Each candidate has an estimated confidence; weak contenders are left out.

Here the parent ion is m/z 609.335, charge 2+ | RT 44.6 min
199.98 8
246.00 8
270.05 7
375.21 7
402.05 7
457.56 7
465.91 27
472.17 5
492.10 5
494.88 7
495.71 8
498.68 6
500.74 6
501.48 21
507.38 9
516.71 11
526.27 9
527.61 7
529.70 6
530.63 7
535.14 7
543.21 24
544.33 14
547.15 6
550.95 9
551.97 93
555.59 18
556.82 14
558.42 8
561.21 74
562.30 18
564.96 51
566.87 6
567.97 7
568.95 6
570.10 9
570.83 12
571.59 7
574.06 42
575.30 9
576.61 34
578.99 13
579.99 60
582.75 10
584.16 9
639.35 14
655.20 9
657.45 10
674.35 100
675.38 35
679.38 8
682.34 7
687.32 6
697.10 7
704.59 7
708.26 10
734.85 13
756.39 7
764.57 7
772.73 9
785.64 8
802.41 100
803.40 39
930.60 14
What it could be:
- DTAKKLWERA (secure, 99%)
Formula: C54H88N16O16 | Intensity explained: 54% | Backbone bonds with an ion: 8 of 9 | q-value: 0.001 | Species: Schizosaccharomyces pombe
Ion assignments:
199.98 8 ?
246.00 8 ?
270.05 7 b3-H2O
375.21 7 y3
402.05 7 ?
457.56 7 ?
465.91 27 y7^2
472.17 5 ?
492.10 5 ?
494.88 7 ?
495.71 8 ?
498.68 6 ?
500.74 6 ?
501.48 21 y8^2
507.38 9 ?
516.71 11 ?
526.27 9 b5-H2O
527.61 7 ?
529.70 6 ?
530.63 7 ?
535.14 7 ?
543.21 24 ?
544.33 14 ?
547.15 6 ?
550.95 9 ?
551.97 93 y9^2
555.59 18 ?
556.82 14 ?
558.42 8 ?
561.21 74 y4
562.30 18 y4 M+1
564.96 51 b9^2
566.87 6 ?
567.97 7 ?
568.95 6 ?
570.10 9 ?
570.83 12 ?
571.59 7 ?
574.06 42 ?
575.30 9 ?
576.61 34 ?
578.99 13 ?
579.99 60 ?
582.75 10 ?
584.16 9 ?
639.35 14 b6-H2O
655.20 9 ?
657.45 10 b6
674.35 100 y5
675.38 35 y5 M+1
679.38 8 ?
682.34 7 ?
687.32 6 ?
697.10 7 ?
704.59 7 ?
708.26 10 ?
734.85 13 ?
756.39 7 ?
764.57 7 ?
772.73 9 ?
785.64 8 ?
802.41 100 y6
803.40 39 y6 M+1
930.60 14 y7

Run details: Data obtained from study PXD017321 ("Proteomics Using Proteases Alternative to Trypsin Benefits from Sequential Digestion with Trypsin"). This one is from Schizosaccharomyces pombe OY26. The study compares proteases alternative to trypsin (elastase, AspN, GluC, chymotrypsin, proteinase K), alone or in sequential digestion with trypsin, for protein identification and sequence coverage in fission yeast whole cell lysates. The runs deposited here are replicate digests of one lysate with AspN or GluC. The sample: strain: oy26; material: whole cell lysate; extract: in-gel digest with AspN. The digestion used Asp-N. The measurements used LTQ Orbitrap Elite as the mass spectrometer and CID for fragmentation. Fragment tolerance: 0.5 m/z.